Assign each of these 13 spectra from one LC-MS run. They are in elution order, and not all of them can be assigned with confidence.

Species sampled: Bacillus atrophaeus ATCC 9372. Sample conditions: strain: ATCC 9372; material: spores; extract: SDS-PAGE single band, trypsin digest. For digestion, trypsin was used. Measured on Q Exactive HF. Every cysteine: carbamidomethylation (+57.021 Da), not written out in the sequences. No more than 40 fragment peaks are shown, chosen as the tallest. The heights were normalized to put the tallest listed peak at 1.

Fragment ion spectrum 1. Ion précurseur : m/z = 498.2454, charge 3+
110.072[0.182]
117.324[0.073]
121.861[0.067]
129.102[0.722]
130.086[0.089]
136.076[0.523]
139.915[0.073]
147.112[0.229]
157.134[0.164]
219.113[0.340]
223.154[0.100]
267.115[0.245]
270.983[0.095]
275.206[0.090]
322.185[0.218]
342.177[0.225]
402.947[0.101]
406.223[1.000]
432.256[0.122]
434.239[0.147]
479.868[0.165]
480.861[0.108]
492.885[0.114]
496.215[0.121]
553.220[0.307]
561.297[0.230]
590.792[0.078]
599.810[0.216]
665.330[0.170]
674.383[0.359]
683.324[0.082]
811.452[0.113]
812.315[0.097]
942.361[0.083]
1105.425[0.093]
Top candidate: YMSRHDEADIKK (prob. 0.90)
Ion assignments: {"129.102": "y1-H2O+", "136.076": "imm Y", "553.220": "b9++", "267.115": "a2+", "147.112": "y1+", "599.810": "y10++", "110.072": "imm H", "665.330": "y11++", "1105.425": "b9+", "275.206": "y2+", "130.086": "y1-NH3+"}
Probably co-isolated: AIHIEERK (2+), giving b3+ 322.185, y3+ 432.256, y4+ 561.297, y5+ 674.383

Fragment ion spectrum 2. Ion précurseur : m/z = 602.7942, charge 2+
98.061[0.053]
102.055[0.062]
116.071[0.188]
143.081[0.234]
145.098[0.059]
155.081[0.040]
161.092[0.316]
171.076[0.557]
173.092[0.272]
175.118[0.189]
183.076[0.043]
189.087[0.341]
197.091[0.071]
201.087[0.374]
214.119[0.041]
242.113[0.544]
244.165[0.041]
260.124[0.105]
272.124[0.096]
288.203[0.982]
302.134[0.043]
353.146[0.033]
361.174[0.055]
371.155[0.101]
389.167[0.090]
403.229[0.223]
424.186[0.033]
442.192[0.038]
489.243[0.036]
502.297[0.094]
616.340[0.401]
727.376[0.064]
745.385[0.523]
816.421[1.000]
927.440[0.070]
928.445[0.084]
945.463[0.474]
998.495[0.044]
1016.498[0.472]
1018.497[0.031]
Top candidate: STAEAENVDIR (prob. 0.99)
Ion assignments: {"816.421": "y7+", "288.203": "y2+", "171.076": "b2-H2O+", "242.113": "b3-H2O+", "745.385": "y6+", "945.463": "y8+", "1016.498": "y9+", "616.340": "y5+", "201.087": "int(AE)", "189.087": "b2+", "161.092": "a2+", "173.092": "int(TA)", "403.229": "y3+", "175.118": "y1+", "260.124": "b3+", "371.155": "b4-H2O+", "272.124": "int(AEA)", "502.297": "y4+", "389.167": "b4+", "727.376": "y6-H2O+", "102.055": "imm E", "145.098": "int(TA-CO)", "361.174": "a4+", "998.495": "y9-H2O+", "183.076": "int(AE-H2O)", "302.134": "int(TAE)", "214.119": "int(NV)", "155.081": "int(TA-H2O)", "442.192": "b5-H2O+"}

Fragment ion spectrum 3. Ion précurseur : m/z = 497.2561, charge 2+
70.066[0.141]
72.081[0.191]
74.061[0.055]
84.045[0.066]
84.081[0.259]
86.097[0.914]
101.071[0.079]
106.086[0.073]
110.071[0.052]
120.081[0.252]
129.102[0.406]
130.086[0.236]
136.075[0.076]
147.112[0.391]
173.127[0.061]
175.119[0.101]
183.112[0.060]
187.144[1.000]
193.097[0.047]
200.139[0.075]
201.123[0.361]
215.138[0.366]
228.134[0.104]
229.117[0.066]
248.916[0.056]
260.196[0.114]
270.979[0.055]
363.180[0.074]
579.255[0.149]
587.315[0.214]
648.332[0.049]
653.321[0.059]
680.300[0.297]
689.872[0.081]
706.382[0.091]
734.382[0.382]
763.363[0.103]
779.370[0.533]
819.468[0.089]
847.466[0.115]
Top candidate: TIVTSEMGR (prob. 0.99)
Ion assignments: {"187.144": "a2+", "86.097": "imm L/I", "779.370": "y7+", "215.138": "b2+", "201.123": "int(VT)", "680.300": "y6+", "72.081": "imm V", "579.255": "y5+", "175.119": "y1+", "363.180": "y3+", "84.045": "imm E-H2O", "173.127": "int(VT-CO)", "183.112": "int(VT-H2O)", "74.061": "a1+"}

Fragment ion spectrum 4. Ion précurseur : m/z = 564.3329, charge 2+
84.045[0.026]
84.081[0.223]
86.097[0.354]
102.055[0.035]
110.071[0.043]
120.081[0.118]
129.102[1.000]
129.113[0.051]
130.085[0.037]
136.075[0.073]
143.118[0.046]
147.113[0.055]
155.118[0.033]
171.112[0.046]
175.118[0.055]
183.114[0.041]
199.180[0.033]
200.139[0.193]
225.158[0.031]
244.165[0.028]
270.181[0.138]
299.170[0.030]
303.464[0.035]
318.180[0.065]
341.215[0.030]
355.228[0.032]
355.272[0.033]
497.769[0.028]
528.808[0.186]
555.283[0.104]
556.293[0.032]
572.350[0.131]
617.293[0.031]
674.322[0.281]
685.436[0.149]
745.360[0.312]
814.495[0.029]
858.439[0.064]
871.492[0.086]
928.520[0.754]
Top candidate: AKGGELGINIR (prob. 0.99)
Ion assignments: {"928.520": "y9+", "86.097": "imm L/I", "84.081": "imm K-NH3", "200.139": "b2+", "528.808": "y10++", "685.436": "y6+", "572.350": "y5+", "871.492": "y8+", "175.118": "y1+", "129.113": "imm R", "183.114": "b2-NH3+", "102.055": "imm E", "341.215": "int(INI)", "84.045": "imm E-H2O"}

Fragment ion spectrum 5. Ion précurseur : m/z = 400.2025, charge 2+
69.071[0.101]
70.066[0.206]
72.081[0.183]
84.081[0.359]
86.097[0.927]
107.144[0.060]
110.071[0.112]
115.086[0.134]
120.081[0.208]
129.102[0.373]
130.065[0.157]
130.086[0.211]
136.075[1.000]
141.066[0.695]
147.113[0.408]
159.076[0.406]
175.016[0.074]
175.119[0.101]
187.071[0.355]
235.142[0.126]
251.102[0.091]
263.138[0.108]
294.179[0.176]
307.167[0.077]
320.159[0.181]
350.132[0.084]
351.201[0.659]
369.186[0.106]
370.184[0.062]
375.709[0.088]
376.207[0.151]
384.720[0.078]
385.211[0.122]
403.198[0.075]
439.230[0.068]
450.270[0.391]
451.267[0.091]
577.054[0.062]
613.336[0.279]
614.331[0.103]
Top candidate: ADYVGFK (prob. 0.99)
Ion assignments: {"136.075": "imm Y", "351.201": "y3+", "147.113": "y1+", "159.076": "a2+", "450.270": "y4+", "129.102": "y1-H2O+", "84.081": "imm K-NH3", "187.071": "b2+", "613.336": "y5+", "130.086": "y1-NH3+", "120.081": "imm F", "72.081": "imm V", "320.159": "int(YVG)", "294.179": "y2+", "235.142": "int(YV-CO)", "263.138": "int(YV)", "350.132": "b3+", "307.167": "y5++"}

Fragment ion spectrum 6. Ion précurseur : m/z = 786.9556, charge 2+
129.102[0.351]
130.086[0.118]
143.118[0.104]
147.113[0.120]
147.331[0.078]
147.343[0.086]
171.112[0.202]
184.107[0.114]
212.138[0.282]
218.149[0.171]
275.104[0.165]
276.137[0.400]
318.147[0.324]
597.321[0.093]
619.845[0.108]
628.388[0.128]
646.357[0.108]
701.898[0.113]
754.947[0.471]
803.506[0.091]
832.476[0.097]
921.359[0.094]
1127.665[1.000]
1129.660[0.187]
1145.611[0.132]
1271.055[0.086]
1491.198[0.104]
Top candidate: AVM(+15.99)KPVEGTILTVAK (prob. 0.90)
Ion assignments: {"1127.665": "y11+", "276.137": "int(M(+15.99)K)", "129.102": "y1-H2O+", "318.147": "b3+", "171.112": "b2+", "218.149": "y2+", "628.388": "y12++", "147.113": "y1+", "130.086": "y1-NH3+", "701.898": "y13++", "619.845": "b12-H2O++", "143.118": "a2+", "597.321": "int(PVEGTI)"}

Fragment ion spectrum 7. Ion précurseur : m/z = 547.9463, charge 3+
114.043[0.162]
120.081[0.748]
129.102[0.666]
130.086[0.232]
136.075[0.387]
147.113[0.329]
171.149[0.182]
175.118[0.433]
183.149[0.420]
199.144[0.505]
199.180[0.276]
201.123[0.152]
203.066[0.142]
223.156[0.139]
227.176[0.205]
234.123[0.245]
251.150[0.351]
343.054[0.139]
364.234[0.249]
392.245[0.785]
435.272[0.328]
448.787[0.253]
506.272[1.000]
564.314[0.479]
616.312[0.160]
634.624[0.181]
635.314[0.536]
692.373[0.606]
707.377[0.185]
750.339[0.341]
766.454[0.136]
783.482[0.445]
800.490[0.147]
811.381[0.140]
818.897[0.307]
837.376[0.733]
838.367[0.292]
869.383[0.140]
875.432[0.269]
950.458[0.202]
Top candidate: HIIAEQLSDEPSFR (prob. 0.99)
Ion assignments: {"506.272": "y4+", "120.081": "imm F", "837.376": "y7+", "692.373": "b6+", "635.314": "y5+", "564.314": "b5+", "175.118": "y1+", "251.150": "b2+", "750.339": "y6+", "435.272": "b4+", "199.180": "int(II-CO)", "364.234": "b3+", "227.176": "int(II)", "950.458": "y8+", "201.123": "int(LS)", "203.066": "int(SD)", "223.156": "a2+"}

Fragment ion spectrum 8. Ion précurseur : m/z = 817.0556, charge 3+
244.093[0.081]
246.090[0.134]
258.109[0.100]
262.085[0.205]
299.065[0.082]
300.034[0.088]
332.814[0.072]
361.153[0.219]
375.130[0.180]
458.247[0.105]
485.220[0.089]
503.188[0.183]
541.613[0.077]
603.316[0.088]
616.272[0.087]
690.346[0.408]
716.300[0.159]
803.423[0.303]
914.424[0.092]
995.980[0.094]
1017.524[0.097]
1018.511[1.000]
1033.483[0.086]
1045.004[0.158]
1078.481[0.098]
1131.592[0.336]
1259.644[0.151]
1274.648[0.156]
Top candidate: M(+15.99)NVVVNYHSDPSGAEETIETIK (prob. 0.60); else something else (prob. 0.40)
Ion assignments: {"361.153": "b3+", "262.085": "b2+", "1045.004": "y19++", "1274.648": "y12+"}

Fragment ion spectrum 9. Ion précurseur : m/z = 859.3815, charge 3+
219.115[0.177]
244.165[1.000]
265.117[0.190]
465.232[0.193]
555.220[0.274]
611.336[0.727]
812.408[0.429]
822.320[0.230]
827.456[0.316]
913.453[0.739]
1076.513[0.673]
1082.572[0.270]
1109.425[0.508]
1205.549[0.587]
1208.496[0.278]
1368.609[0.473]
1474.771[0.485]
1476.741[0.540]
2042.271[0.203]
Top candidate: FKCEDWQDVYEYTSNPHVMK (prob. 0.90)
Ion assignments: {"913.453": "y8+", "611.336": "y5+", "1076.513": "y9+", "1205.549": "y10+", "1109.425": "b8+", "1368.609": "y11+", "812.408": "y7+", "1208.496": "b9+", "555.220": "b8++", "265.117": "int(YT)"}

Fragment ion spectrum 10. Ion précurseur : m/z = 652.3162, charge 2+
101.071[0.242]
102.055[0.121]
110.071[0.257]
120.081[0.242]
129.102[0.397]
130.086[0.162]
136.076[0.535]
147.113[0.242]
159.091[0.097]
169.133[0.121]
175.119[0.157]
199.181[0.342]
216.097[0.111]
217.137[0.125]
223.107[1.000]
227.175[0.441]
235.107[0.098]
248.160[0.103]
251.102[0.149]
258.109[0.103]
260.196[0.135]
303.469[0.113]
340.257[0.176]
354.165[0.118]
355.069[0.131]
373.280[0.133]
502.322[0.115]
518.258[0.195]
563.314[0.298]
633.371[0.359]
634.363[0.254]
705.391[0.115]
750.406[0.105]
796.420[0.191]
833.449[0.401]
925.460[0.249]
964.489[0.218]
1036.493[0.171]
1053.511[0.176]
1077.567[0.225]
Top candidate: SYQEYMELLK (prob. 0.99)
Ion assignments: {"223.107": "a2+", "136.076": "imm Y", "129.102": "y1-H2O+", "925.460": "y7+", "101.071": "imm Q", "147.113": "y1+", "518.258": "y8-H2O++", "796.420": "y6+", "1036.493": "y8-NH3+", "130.086": "y1-NH3+", "251.102": "b2+", "260.196": "y2+", "373.280": "y3+", "102.055": "imm E", "502.322": "y4+", "258.109": "int(QE)"}
Probably co-isolated: LILMGAAAPAFTK (2+), giving b2+ 227.175, y2+ 248.160, b3+ 340.257, y5+ 563.314, y7+ 705.391, y9+ 833.449, y10+ 964.489, y11+ 1077.567

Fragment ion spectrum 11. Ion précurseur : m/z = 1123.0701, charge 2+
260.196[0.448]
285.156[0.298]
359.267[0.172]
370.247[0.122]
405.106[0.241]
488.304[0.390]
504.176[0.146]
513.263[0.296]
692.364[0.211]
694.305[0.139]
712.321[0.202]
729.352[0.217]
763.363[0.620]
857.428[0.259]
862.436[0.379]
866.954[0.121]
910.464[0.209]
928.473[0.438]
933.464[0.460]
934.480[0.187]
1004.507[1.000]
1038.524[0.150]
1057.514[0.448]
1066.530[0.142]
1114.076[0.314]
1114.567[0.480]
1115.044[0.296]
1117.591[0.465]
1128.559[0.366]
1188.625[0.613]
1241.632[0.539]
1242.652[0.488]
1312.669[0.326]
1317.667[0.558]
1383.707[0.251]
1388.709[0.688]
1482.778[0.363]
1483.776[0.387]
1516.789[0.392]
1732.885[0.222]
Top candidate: LGNLDSEKAEAIAAVCDEVLK (prob. 0.99)
Ion assignments: {"1004.507": "y9+", "1388.709": "y13+", "763.363": "y6+", "1188.625": "y11+", "1317.667": "y12+", "1241.632": "b12+", "1114.567": "prec-NH3++", "1117.591": "y10+", "933.464": "y8+", "260.196": "y2+", "1057.514": "b10+", "928.473": "b9+", "1516.789": "y14+", "488.304": "y4+", "1483.776": "b15+ isotope", "862.436": "y7+", "1128.559": "b11+", "1482.778": "b15+", "1312.669": "b13+", "1114.076": "prec-H2O++", "285.156": "b3+", "513.263": "b5+", "857.428": "b8+", "1383.707": "b14+", "405.106": "int(CDE)", "1732.885": "y16+", "729.352": "b7+", "692.364": "b14++", "910.464": "b9-H2O+", "712.321": "b7-NH3+", "359.267": "y3+", "504.176": "int(VCDE)", "1066.530": "y20++", "866.954": "y16++"}

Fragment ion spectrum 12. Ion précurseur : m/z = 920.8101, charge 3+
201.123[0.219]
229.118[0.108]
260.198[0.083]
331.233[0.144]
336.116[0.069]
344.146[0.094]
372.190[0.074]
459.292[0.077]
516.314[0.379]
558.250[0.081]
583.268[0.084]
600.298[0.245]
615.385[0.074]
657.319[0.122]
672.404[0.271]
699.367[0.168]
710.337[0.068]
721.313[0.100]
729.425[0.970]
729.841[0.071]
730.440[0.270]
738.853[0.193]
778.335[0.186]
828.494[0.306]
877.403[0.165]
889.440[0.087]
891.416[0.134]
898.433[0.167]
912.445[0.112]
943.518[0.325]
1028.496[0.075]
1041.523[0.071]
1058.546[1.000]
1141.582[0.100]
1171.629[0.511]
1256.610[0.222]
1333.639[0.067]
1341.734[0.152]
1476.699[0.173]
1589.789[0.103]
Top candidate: DIGTNVVGKDAADYGLIDDVGGVGQAIK (prob. 0.99)
Ion assignments: {"1058.546": "y11+", "729.425": "y8+", "1171.629": "y12+", "516.314": "y5+", "943.518": "y10+", "828.494": "y9+", "672.404": "y7+", "600.298": "b6+", "1256.610": "b13+", "201.123": "a2+", "738.853": "b15++", "1476.699": "b15+", "699.367": "b7+", "1341.734": "y14+", "331.233": "y3+", "229.118": "b2+", "1589.789": "b16+", "1141.582": "b12+", "344.146": "int(IDD)", "583.268": "b6-NH3+", "260.198": "y2+", "459.292": "y4+", "372.190": "int(GTNV)", "615.385": "y6+", "729.841": "b15-H2O++", "1041.523": "y11-NH3+", "336.116": "int(DYG)", "710.337": "b14++"}

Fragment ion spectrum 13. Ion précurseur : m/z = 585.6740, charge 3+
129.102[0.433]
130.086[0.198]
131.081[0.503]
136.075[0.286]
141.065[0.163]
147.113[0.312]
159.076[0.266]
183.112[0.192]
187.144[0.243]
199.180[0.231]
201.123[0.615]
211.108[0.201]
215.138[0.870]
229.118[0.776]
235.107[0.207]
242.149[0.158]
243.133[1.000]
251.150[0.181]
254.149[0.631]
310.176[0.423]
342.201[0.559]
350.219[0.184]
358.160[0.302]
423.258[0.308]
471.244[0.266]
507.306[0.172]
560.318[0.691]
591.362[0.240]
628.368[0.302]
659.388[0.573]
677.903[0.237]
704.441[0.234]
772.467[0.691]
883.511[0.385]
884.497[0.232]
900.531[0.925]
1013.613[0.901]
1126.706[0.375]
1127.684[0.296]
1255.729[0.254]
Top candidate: GTLEVEIIQLVHLYK (prob. 0.99)
Ion assignments: {"243.133": "int(LE)", "900.531": "y7+", "1013.613": "y8+", "215.138": "int(TL)", "229.118": "int(EV)", "560.318": "y4+", "772.467": "y6+", "254.149": "b3-H2O+", "201.123": "int(EV-CO)", "659.388": "y5+", "342.201": "int(LEV)", "131.081": "a2+", "129.102": "y1-H2O+", "310.176": "y2+", "883.511": "y7-NH3+", "1126.706": "y9+", "147.113": "y1+", "423.258": "y3+", "358.160": "int(EVE)", "628.368": "y10++", "136.075": "imm Y", "159.076": "b2+", "471.244": "int(LEVE)", "1255.729": "y10+", "187.144": "int(TL-CO)", "677.903": "y11++", "211.108": "int(EV-H2O)", "130.086": "y1-NH3+", "350.219": "int(LVH)", "251.150": "int(HL)", "507.306": "y8++", "141.065": "b2-H2O+", "242.149": "int(IQ)"}